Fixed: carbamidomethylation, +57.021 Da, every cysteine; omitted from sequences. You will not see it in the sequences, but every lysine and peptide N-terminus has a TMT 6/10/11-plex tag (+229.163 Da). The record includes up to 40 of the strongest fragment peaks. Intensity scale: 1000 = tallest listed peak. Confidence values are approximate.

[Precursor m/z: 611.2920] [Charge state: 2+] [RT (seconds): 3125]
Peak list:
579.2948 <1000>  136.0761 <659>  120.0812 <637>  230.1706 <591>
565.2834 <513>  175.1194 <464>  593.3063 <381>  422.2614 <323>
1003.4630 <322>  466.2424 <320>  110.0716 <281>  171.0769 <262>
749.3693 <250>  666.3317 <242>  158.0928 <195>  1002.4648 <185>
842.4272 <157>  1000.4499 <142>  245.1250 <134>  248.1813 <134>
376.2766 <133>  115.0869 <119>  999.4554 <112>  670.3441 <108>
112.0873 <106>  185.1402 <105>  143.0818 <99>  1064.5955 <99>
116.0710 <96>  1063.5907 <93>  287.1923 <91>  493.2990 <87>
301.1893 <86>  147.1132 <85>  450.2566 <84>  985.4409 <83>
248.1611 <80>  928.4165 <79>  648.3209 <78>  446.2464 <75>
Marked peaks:
175.12,y1 +R
287.19,b1 +G
450.26,b2 +Y
565.28,b3 +D
666.33,b4 +T
158.09,y1-NH3
245.13,y2-NH3
593.31,y5-CH4SO
648.32,b4-H2O
749.37,b5-CH4SO
422.26,a2
579.29,prec-CH4SO++
112.09,Imm-R-NH3
120.08,Imm-F
136.08,Imm-Y
230.17,tag ion
Rank 1: GYDTM[+15.9949]FSR [0.99]
PTMs: oxidation on M5 | Elemental formula: C50[13C]4H81N12[15N]O17S | Precursor error: -0.3 ppm | Explained intensity: 63% | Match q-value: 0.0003 | Protein match: RNA-binding protein lark (lark, Q94901) | Taxon: Drosophila melanogaster | Neutral mass: 1220.569 Da

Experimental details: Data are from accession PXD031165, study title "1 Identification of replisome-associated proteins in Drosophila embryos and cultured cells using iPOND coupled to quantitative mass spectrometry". Species: Drosophila melanogaster. Recorded for this sample: extract: iPOND streptavidin pull-down of EdU-labelled nascent chromatin; multiplexed conditions: EdU pulse and thymidine chase replicates. Enzyme: trypsin. The technique used to fragment the peptides was HCD.